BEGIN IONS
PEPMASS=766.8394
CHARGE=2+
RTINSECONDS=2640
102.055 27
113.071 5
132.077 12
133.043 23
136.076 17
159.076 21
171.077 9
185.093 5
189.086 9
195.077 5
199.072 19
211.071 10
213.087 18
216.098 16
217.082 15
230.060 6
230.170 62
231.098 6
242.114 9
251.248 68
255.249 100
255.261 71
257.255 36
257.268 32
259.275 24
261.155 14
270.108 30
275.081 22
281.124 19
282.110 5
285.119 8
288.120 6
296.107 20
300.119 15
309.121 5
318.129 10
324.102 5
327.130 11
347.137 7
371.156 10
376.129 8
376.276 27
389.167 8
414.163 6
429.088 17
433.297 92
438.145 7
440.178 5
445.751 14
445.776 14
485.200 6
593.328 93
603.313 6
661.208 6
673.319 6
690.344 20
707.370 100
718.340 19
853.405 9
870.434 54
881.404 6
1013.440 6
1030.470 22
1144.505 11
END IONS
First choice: ASETNC[+57.0215]YNC[+57.0215]GK[+229.1629]
Est. probability: 0.99
Chemical formula: C58[13C]4H98N17[15N]O23S2; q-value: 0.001; Source protein: CCHC-type zinc finger, nucleic acid binding protein a (A0A3Q2GIR4); Residues: 142-152; Residues the ladder does not order: A1-S2
Marked peaks:
102.06: imm. E
133.04: imm. C(cam)
136.08: imm. Y
159.08: b2+
230.17: intact tag
270.11: b3-H2O+
288.12: b3+
300.12: internal SET-H2O
318.13: internal SET
371.16: b4-H2O+
376.13: internal TNC[+57.0215]
376.28: y1+
389.17: b4+
433.30: y2+
438.15: internal NC[+57.0215]Y
485.20: b5-H2O+
593.33: y3+
690.34: y4-NH3+
707.37: y4+
853.41: y5-NH3+
870.43: y5+
1013.44: y6-NH3+
1030.47: y6+
1144.51: y7+

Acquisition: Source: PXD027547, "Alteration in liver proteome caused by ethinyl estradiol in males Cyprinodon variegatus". Organism(s): Cyprinodon variegatus. Digestion enzyme: trypsin. Mass spectrometer used: LTQ Orbitrap Elite.